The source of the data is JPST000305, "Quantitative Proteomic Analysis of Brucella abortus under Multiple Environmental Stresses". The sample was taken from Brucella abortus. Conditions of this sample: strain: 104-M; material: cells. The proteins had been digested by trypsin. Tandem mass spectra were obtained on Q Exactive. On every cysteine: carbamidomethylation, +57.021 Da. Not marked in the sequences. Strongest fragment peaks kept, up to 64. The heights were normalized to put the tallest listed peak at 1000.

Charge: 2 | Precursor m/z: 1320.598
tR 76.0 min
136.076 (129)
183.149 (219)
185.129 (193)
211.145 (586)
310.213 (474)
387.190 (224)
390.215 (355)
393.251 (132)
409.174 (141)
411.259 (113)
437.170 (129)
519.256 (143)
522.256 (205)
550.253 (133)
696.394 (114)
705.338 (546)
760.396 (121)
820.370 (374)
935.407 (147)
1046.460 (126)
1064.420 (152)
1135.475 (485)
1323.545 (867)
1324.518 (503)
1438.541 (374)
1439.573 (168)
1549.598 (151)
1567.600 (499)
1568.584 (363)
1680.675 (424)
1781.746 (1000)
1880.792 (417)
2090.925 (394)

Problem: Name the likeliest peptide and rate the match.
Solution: {"LASDYPIVTIEDGMAEDDWEGWK": 0.99}

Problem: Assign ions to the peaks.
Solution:
m/z 390.215: y3 +GWK
m/z 519.256: y4 +E
m/z 705.338: y5 +W
m/z 820.370: y6 +D
m/z 935.407: y7 +D
m/z 1064.420: y8 +E
m/z 1135.475: y9 +A
m/z 1323.545: y11 +GM
m/z 1438.541: y12 +D
m/z 1567.600: y13 +E
m/z 1680.675: y14 +I
m/z 1781.746: y15 +T
m/z 1880.792: y16 +V
m/z 2090.925: y18 +PI
m/z 185.129: b2 +LA
m/z 387.190: b4 +SD
m/z 550.253: b5 +Y
m/z 760.396: b7 +PI
m/z 1549.598: y13-H2O
m/z 522.256: a5
m/z 183.149: PI-CO internal
m/z 211.145: PI internal
m/z 310.213: PIV internal
m/z 411.259: PIVT internal
m/z 437.170: ASDY internal
m/z 136.076: Y immonium

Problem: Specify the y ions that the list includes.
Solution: y3, y4, y5, y6, y7, y8, y9, y11, y12, y13, y14, y15, y16 and y18.